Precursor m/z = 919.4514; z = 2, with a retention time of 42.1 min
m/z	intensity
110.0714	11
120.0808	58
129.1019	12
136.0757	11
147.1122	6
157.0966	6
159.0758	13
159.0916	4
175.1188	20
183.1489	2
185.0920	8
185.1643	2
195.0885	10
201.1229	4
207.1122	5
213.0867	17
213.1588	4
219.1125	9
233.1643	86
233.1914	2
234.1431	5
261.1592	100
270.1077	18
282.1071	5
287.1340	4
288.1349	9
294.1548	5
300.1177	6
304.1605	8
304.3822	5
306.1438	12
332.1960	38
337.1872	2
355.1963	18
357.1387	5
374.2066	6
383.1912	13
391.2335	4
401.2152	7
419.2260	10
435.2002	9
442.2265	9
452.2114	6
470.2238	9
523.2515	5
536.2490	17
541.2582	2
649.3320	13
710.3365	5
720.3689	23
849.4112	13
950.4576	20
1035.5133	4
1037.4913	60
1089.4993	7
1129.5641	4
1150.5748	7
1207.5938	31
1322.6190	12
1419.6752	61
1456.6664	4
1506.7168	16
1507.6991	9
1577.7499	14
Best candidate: IFASPDGLSTEALTMER (confident, 99%)
PTMs: none
Elemental formula: C79H128N20O28S
Cleavages seen: 15 of 16
Protein match: Helicase C-terminal domain-containing protein (PCOR1329_LOCUS79964, A0ABN9XUM1)
Position in protein: 235-251
Precursor neutral mass: 1836.888 Da
Peak assignments:
110.0714	11	none
120.0808	58	F immonium
129.1019	12	none
136.0757	11	none
147.1122	6	none
157.0966	6	internal SP-CO
159.0758	13	internal AS
159.0916	4	none
175.1188	20	y1
183.1489	2	none
185.0920	8	internal SP
185.1643	2	none
195.0885	10	none
201.1229	4	internal LS
207.1122	5	none
213.0867	17	internal PD
213.1588	4	none
219.1125	9	internal FA
233.1643	86	a2
233.1914	2	none
234.1431	5	none
261.1592	100	b2
270.1077	18	internal PDG
282.1071	5	internal SPD-H2O
287.1340	4	y2-NH3
288.1349	9	internal FAS-H2O
294.1548	5	none
300.1177	6	internal SPD
304.1605	8	y2
304.3822	5	none
306.1438	12	internal FAS
332.1960	38	b3
337.1872	2	none
355.1963	18	none
357.1387	5	internal SPDG
374.2066	6	none
383.1912	13	internal PDGL
391.2335	4	a4
401.2152	7	b4-H2O
419.2260	10	b4
435.2002	9	y3
442.2265	9	none
452.2114	6	none
470.2238	9	internal PDGLS
523.2515	5	none
536.2490	17	y4
541.2582	2	none
649.3320	13	y5
710.3365	5	y13^2
720.3689	23	y6
849.4112	13	y7
950.4576	20	y8
1035.5133	4	none
1037.4913	60	y9
1089.4993	7	none
1129.5641	4	none
1150.5748	7	y10
1207.5938	31	y11
1322.6190	12	y12
1419.6752	61	y13
1456.6664	4	none
1506.7168	16	y14
1507.6991	9	none
1577.7499	14	y15

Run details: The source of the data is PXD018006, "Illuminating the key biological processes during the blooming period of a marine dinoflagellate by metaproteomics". The biological source of the sample is Prorocentrum donghaiense. The sample: material: cells (field phytoplankton); setting: coastal sea, dinoflagellate bloom area; extract: tryptic peptides, high-pH reversed-phase fraction. The protease here was trypsin. Fragment spectra were generated by HCD and measured on Q Exactive HF.